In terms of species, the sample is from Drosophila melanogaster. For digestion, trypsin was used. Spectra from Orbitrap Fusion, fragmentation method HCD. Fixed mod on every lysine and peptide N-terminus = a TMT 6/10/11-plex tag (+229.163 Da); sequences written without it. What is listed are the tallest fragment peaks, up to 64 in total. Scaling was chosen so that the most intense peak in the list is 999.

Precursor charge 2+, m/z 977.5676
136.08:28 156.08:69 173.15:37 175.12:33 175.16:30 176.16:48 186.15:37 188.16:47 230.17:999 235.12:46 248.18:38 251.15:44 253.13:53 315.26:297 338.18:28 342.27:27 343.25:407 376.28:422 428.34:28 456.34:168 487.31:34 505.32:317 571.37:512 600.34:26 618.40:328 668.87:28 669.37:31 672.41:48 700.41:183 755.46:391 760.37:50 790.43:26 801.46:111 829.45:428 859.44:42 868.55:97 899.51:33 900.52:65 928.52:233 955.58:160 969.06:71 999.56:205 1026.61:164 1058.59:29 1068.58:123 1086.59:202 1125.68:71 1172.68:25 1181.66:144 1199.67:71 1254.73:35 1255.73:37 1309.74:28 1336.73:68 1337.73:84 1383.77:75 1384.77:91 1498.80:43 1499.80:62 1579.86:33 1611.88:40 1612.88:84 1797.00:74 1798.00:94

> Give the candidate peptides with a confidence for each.
1) ILDEEVASLHLEK	0.99

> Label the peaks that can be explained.
tag ion	230.17
int(LH)	251.15
a1	315.26
int(SLH)	338.18
b1	343.25
y1	376.28
a2	428.34
b2	456.34
y2-H2O	487.31
y2	505.32
b3	571.37
y3	618.40
b10^2+	668.87
b10^2+ isotope	669.37
a4	672.41
b4	700.41
y4	755.46
a5	801.46
b5	829.45
y5	868.55
a6	900.52
b6	928.52
y6	955.58
b7	999.56
y7	1026.61
a8	1058.59
b8-H2O	1068.58
b8	1086.59
y8	1125.68
b9-H2O	1181.66
b9	1199.67
y9	1254.73
y9 isotope	1255.73
b10	1336.73
b10 isotope	1337.73
y10	1383.77
y10 isotope	1384.77
y11	1498.80
y11 isotope	1499.80
y12	1611.88

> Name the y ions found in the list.
y1, y2, y3, y4, y5, y6, y7, y8, y9, y10, y11 and y12.

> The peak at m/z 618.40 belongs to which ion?
The peak at m/z 618.40 comes from y3, that is, the last 3 residues (LEK), charge 1+.

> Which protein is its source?
Adenosylhomocysteinase (Ahcy, Q27580), residues 389 to 401.

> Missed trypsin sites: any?
The peptide contains none.